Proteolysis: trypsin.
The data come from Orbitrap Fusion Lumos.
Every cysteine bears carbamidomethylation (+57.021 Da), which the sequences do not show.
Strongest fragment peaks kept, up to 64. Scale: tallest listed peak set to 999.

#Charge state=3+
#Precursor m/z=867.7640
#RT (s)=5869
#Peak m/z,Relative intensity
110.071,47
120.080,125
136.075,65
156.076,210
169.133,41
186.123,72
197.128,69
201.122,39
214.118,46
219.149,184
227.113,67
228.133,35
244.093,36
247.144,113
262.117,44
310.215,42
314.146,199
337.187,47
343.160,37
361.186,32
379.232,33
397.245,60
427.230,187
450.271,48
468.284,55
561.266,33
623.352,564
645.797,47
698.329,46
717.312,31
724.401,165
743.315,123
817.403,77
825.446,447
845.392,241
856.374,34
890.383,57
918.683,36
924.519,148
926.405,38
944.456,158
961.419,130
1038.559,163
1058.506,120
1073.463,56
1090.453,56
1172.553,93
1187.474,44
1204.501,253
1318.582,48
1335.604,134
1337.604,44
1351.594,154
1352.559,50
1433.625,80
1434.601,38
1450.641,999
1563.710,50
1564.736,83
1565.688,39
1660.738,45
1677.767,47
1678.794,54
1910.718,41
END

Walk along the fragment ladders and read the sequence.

For precursor m/z 867.7640 and charge 3+: neutral mass 2600.270 Da.

Stepping through the y ions from the C-terminus, beginning from water plus a proton (19.018):
y1 156.076: +137.058 = H
y2 227.113: +71.037 = A
y3 314.146: +87.033 = S
y4 427.230: +113.084 = L/I
y6 623.352: +196.122 = tentatively P + V, order unknown
y7 724.401: +101.049 = T
y8 825.446: +101.045 = T
y9 924.519: +99.073 = V
y10 1038.559: +114.040 = N
Final y -> MH+: 1562.72 = an unassigned stretch

Start at 1.007 (a proton) and follow the b series from the N-terminus:
b2 247.144: +246.137 = tentatively F + V, order unknown
b3 361.186: +114.042 = N
b5 561.266: +200.080 = tentatively A + E, order unknown
b7 845.392: +284.126 = tentatively F + H, order unknown
b8 944.456: +99.064 = V
b9 1058.506: +114.050 = N
b10 1172.553: +114.047 = N
b11 1335.604: +163.051 = Y
b12 1450.641: +115.037 = D
b13 1563.710: +113.069 = L/I
b14 1677.767: +114.057 = N

Sequence with mass gaps: <246.137>N<200.080><284.126>VNNYDLNVTT<196.122>LSAH. L is written for L/I.

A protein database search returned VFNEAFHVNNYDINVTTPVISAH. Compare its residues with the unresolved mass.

VF weighs 246.137, for the gap of 246.137.
EA weighs 200.080, for the gap of 200.080.
FH weighs 284.127, for the gap of 284.126.
PV weighs 196.121, for the gap of 196.122.
Total: 2600.266 Da calculated, 2600.270 Da from the precursor.

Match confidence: 98%
Explained peaks: y1 156.076 | y2 227.113 | y3 314.146 | y4 427.230 | y4^2+ 214.118 | y6 623.352 | y7 724.401 | y8 825.446 | y9 924.519 | y10 1038.559 | b2 247.144 | b3 361.186 | b5 561.266 | b7 845.392 | b8 944.456 | b9 1058.506 | b10 1172.553 | b11 1335.604 | b12 1450.641 | b13 1563.710 | b14 1677.767 | b11-NH3 1318.582 | b12-NH3 1433.625 | b12-NH3^2+ 717.312 | b14-NH3 1660.738 | a2 219.149 | a7 817.403 | internal PV-CO 169.133 | internal PV 197.128 | internal VT 201.122 | internal IN 228.133 | internal NE 244.093 | internal FN 262.117 | internal PVI 310.215 | internal DIN 343.160 | internal PVIS 397.245 | internal PVISA 468.284 | imm H 110.071 | imm F 120.080 | imm Y 136.075